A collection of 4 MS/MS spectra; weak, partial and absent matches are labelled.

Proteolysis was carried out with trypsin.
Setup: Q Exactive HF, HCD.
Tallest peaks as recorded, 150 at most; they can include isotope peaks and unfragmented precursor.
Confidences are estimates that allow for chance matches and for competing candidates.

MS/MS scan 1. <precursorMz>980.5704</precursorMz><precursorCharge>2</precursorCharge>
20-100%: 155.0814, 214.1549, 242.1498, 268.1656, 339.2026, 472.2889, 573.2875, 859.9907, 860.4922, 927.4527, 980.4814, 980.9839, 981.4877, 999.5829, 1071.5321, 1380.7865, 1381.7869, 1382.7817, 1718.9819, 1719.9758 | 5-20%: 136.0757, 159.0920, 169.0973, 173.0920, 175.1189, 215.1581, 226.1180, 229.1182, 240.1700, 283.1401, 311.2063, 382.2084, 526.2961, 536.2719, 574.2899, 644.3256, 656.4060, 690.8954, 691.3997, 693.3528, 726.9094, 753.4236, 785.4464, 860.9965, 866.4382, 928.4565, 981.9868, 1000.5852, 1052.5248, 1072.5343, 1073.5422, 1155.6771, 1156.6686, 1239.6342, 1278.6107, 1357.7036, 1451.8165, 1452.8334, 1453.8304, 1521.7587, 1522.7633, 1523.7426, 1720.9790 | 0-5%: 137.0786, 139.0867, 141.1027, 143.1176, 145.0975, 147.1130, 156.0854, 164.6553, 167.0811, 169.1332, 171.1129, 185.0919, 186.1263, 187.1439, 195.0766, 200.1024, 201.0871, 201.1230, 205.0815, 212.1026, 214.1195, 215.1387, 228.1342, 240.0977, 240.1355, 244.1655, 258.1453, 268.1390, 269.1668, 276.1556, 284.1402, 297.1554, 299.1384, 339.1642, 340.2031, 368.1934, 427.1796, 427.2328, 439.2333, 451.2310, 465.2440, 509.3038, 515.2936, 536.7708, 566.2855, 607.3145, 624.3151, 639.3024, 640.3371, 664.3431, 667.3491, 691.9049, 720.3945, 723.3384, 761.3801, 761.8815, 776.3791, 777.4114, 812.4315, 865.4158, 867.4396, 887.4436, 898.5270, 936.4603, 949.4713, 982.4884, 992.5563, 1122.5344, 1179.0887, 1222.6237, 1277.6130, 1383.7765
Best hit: (cam)-ALPGLAPQGVTIEALPSIR (prob. 0.75)
Observed mass: 1959.126 Da
What each peak is: 175.12 y1, 472.29 y4, 656.41 y6, 785.45 y7, 898.53 y8, 999.58 y9, 1155.68 y11, 1380.79 y13, 690.90 y13++, 1451.82 y14, 1718.98 y17, 859.99 y17++, 242.15 b2, 339.20 b3, 509.30 b5, 214.15 a2, 311.21 a3, 141.10 int. AP-CO, 143.12 int. GL-CO, 155.08 int. PG, 167.08 int. PS-H2O, 169.10 int. AP, 171.11 int. GL, 173.09 int. EA-CO, 185.09 int. PS, 187.14 int. TI-CO, 201.09 int. EA, 201.12 int. VT, 215.14 int. TI, 226.12 int. PQ, 240.14 int. GVT-H2O, 258.15 int. GVT, 268.17 int. LPG, 283.14 int. PQG, 297.16 int. APQ, 382.21 int. PQGV, 156.09 int. PG M+1, 215.16 a2 M+1, 269.17 int. LPG M+1, 340.20 b3 M+1, 691.40 y13++ M+1, 691.90 y13++ M+2, 860.49 y17++ M+1, 861.00 y17++ M+2, 1000.59 y9 M+1, 1381.79 y13 M+1, 1382.78 y13 M+2, 1383.78 y13 M+3, 1719.98 y17 M+1, 1720.98 y17 M+2

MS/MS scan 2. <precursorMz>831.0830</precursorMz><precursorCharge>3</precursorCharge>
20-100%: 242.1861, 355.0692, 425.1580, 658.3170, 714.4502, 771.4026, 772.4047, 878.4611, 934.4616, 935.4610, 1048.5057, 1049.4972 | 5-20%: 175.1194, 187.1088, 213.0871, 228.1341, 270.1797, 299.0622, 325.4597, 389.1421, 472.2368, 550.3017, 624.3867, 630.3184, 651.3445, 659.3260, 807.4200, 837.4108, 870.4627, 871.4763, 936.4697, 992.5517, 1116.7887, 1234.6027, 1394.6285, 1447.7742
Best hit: (cam)-VLSDWLVVQC(cam)SVNPGETFLDR (prob. 0.70)
Observed mass: 2490.227 Da
What each peak is: 175.12 y1, 550.30 y4, 651.34 y5, 837.41 y7, 934.46 y8, 1048.51 y9, 1234.60 y11, 1394.63 y12, 270.18 b2, 472.24 b4, 658.32 b5, 771.40 b6, 870.46 b7, 242.19 a2, 630.32 a5, 187.11 int. SV, 228.13 int. VQ, 389.14 int. SDW, 659.33 b5 M+1, 772.40 b6 M+1, 935.46 y8 M+1, 936.47 y8 M+2

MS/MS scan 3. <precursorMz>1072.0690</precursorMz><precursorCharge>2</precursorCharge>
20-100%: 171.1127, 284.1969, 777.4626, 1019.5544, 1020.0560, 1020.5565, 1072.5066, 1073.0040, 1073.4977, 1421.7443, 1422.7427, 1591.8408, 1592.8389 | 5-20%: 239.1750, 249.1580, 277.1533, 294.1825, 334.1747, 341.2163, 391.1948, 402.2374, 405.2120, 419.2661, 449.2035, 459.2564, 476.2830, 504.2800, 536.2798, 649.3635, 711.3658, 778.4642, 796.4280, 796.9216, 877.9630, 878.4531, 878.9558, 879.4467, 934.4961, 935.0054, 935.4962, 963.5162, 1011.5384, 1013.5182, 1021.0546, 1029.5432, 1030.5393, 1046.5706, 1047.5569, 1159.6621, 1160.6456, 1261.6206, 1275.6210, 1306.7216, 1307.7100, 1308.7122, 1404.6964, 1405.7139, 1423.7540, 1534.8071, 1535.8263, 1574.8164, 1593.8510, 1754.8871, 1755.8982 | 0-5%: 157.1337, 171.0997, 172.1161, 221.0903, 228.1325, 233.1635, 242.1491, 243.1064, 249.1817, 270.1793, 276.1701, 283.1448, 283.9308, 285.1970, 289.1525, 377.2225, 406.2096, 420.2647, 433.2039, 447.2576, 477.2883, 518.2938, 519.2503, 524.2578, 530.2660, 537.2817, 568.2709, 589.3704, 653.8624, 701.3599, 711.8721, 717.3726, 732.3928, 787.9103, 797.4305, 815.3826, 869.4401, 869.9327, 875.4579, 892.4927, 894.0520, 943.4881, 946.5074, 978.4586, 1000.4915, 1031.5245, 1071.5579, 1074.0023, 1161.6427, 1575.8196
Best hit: unidentified
Observed mass: 2142.123 Da

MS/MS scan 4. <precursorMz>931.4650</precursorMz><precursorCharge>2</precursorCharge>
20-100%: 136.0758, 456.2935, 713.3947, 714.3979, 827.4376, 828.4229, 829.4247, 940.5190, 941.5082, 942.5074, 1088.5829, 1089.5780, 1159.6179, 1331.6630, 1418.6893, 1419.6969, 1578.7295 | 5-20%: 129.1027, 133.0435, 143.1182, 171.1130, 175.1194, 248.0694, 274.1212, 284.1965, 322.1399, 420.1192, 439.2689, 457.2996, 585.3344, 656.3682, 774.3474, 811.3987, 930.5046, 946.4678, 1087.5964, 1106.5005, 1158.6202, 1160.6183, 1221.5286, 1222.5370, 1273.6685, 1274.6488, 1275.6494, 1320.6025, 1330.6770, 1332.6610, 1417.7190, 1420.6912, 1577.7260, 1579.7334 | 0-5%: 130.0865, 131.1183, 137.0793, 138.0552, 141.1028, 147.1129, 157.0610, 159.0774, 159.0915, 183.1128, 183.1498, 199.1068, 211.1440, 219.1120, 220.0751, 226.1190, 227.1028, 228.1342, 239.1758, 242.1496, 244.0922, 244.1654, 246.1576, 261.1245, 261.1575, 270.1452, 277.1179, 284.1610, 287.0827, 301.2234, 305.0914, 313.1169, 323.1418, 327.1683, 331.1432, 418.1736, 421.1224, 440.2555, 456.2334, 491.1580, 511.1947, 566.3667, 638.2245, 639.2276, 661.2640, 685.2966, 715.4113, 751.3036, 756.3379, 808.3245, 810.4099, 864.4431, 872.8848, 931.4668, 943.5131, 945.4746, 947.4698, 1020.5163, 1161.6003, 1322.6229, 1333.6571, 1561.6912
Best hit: GLIC(cam)SGDAFIN(deam)GAEPLAR (prob. 0.99)
Calculated mass: 1860.9040 Da
Intensity explained: 73%
Observed mass: 1860.915 Da
Order not fixed by the main ion series: G1-L2, P15-L16
What each peak is: 175.12 y1, 246.16 y2, 456.29 y4, 585.33 y5, 656.37 y6, 713.39 y7, 828.42 y8, 941.51 y9, 1088.58 y10, 1159.62 y11, 1274.65 y12, 1331.66 y13, 1418.69 y14, 1578.73 y15, 171.11 b2, 284.20 b3, 774.35 b8, 439.27 y4-NH3, 810.41 y8-H2O, 811.40 y8-NH3, 1561.69 y15-NH3, 685.30 b7-H2O, 756.34 b8-H2O, 143.12 a2, 931.47 precursor++, 183.15 int. PL-CO, 199.11 int. EP-CO, 211.14 int. PL, 219.11 int. AF, 220.08 int. C(cam)S-CO, 227.10 int. EP, 244.09 int. GDA, 248.07 int. C(cam)S, 274.12 int. IC(cam), 287.08 int. C(cam)SG-H2O, 305.09 int. C(cam)SG, 418.17 int. IC(cam)SG, 420.12 int. C(cam)SGD, 133.04 imm. C(cam), 421.12 int. C(cam)SGD M+1, 457.30 y4 M+1, 714.40 y7 M+1, 829.42 y8 M+1, 942.51 y9 M+1, 943.51 y9 M+2, 1089.58 y10 M+1, 1160.62 y11 M+1, 1275.65 y12 M+1, 1332.66 y13 M+1, 1333.66 y13 M+2, 1419.70 y14 M+1, 1420.69 y14 M+2, 1579.73 y15 M+1